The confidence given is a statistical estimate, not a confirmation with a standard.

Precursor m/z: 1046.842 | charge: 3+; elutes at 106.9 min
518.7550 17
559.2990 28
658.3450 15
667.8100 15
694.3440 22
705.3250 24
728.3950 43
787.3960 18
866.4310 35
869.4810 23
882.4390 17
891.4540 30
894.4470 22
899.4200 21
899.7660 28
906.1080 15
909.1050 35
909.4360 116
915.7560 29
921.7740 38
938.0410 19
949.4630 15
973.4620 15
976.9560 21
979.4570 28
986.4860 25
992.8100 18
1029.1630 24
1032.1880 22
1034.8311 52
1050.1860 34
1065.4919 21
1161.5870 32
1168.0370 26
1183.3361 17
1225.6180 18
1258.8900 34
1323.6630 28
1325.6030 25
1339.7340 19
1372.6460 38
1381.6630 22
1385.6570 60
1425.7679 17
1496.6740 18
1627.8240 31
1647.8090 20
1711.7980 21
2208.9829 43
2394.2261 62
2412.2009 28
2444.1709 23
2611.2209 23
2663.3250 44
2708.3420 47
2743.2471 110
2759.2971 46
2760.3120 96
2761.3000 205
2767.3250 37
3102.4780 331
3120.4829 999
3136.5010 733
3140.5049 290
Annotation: 787.3960 -> y7, 705.3250 -> y13^2+, 1496.6740 -> y14, 2761.3000 -> y27, 728.3950 -> b7, 976.9560 -> y19-NH3^2+, 2743.2471 -> y27-H2O, 1372.6460 -> y27-NH3^2+
Proposed peptide: YTLPPGVDPTQVSSSLSPEGTLTVEAPM[Oxidation]PK + an aluminium ion in place of three protons (+23.958 Da) (site open)
Confidence in the match: 0.30
Other possibilities: YTLPPGVDPTQVSSSLSPEGTLTVEAP[Oxidation]MPK + an aluminium ion in place of three protons (+23.958 Da) (site open) (0.05); YTLPPGVDPTQVSSSLSPEGTLTVEAPMP[Oxidation]K with an aluminium ion in place of three protons (+23.958 Da); the site is not settled (0.05)
Neutral mass: 3137.504 Da

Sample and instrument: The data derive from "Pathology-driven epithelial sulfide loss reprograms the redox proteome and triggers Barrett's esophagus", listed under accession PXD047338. The sample was sourced from Homo sapiens. Conditions of this sample: material: esophageal biopsy. Proteins were subjected to digestion with trypsin. Acquisition was done on timsTOF Pro 2.